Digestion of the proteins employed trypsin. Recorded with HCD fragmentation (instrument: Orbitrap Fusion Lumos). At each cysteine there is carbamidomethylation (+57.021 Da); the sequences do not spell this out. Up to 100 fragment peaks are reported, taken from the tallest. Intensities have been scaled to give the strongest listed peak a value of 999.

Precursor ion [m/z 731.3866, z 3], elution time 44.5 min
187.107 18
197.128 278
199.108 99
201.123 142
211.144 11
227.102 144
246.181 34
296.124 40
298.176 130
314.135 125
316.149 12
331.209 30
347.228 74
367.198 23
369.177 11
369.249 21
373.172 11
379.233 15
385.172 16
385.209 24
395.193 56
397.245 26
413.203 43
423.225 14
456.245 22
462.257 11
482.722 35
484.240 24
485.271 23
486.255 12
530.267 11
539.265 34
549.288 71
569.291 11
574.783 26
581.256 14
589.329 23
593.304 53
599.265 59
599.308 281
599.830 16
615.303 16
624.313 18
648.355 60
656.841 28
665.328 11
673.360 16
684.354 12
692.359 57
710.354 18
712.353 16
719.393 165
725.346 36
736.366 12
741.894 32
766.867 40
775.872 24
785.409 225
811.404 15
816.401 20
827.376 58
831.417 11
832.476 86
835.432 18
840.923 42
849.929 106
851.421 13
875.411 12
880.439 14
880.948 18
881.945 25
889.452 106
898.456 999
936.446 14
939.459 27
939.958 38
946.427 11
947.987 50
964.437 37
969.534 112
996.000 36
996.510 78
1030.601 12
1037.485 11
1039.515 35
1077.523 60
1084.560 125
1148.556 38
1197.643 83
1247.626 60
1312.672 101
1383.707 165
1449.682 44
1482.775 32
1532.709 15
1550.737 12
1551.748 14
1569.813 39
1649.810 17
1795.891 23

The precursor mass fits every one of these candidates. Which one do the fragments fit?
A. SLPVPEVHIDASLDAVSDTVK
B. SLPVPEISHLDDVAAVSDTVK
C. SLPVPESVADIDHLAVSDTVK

Selected: C, SLPVPESVADIDHLAVSDTVK. Series b and y, matched ions: 16 for A, 16 for B and 27 for C.

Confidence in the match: very strong
What each peak is: 246.18 (y2) | 347.23 (y3) | 462.26 (y4) | 549.29 (y5) | 648.36 (y6) | 719.39 (y7) | 832.48 (y8) | 969.53 (y9) | 485.27 (y9^2+) | 1084.56 (y10) | 1197.64 (y11) | 1312.67 (y12) | 656.84 (y12^2+) | 1383.71 (y13) | 692.36 (y13^2+) | 1482.78 (y14) | 741.89 (y14^2+) | 1569.81 (y15) | 785.41 (y15^2+) | 849.93 (y16^2+) | 1795.89 (y17) | 898.46 (y17^2+) | 947.99 (y18^2+) | 996.51 (y19^2+) | 201.12 (b2) | 298.18 (b3) | 397.25 (b4) | 840.92 (y16-18^2+) | 889.45 (y17-18^2+) | 379.23 (b4-18) | 369.25 (a4) | 187.11 (int(SV)) | 197.13 (int(PV)) | 199.11 (int(PE-28)) | 211.14 (int(LP)) | 227.10 (int(PE)) | 296.12 (int(PES-18)) | 314.14 (int(PES)) | 316.15 (int(ESV)) | 373.17 (int(SVAD)) | 413.20 (int(VPES)) | 423.23 (int(PVPE)) | 484.24 (int(PESVA)) | 599.27 (int(PESVAD))